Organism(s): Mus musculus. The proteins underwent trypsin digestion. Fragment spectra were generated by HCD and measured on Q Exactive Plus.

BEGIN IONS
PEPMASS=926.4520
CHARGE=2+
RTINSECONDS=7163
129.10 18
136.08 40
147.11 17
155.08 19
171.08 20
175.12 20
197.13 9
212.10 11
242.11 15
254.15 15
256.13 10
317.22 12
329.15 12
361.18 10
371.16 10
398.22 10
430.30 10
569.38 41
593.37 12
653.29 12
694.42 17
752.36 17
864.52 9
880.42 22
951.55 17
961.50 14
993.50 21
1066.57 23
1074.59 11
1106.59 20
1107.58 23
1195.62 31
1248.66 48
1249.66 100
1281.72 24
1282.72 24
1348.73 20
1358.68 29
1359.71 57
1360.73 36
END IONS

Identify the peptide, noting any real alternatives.
TSASFYEDSGITYLGIK - near certain, 99%

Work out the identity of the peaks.
147.11 is y1, 317.22 is y3, 430.30 is y4, 593.37 is y5, 694.42 is y6, 864.52 is y8, 951.55 is y9, 1066.57 is y10, 1195.62 is y11, 1358.68 is y12, 129.10 is y1-H2O, 171.08 is b2-H2O, 242.11 is b3-H2O, 329.15 is b4-H2O, 136.08 is immonium Y